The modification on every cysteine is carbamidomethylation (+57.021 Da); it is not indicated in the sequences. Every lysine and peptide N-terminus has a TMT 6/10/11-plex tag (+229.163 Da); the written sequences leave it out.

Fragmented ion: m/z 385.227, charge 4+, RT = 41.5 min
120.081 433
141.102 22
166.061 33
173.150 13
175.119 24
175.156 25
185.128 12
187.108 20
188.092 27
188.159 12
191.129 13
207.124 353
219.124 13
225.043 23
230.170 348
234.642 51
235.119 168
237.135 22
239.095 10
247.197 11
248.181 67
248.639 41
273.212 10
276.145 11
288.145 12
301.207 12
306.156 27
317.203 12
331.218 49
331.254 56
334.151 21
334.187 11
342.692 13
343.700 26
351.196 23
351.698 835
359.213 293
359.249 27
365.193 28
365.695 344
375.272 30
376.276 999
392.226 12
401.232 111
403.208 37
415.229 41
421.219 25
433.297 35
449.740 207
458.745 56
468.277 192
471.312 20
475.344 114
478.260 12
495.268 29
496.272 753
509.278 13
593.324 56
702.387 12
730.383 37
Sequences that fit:
#1 EHPHVSFVK (prob. 99%)
Bond coverage: 8 of 8; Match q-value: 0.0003; Precursor neutral mass: 1536.879 Da; Residues the ladder does not order: none
Peak labels:
376.276	y1
496.272	b2
120.081	imm. F
207.124	int HP-28
230.170	cleaved tag
365.695	b4^2
359.213	b1
449.740	b6-18^2
468.277	a2
235.119	int HP
475.344	y2
458.745	b6^2
593.324	b3
331.218	a1
415.229	b5^2
248.639	b2^2
730.383	b4
359.249	y1-17
421.219	int PHVS
237.135	int HV
187.108	int VS
702.387	a4
478.260	b2-18
334.187	int PHV

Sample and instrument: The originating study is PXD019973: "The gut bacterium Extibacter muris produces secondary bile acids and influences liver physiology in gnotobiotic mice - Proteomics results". Source organism: Mus musculus. Experimental condition: material: liver. Cleavage enzyme: trypsin. MS used: Q Exactive HF.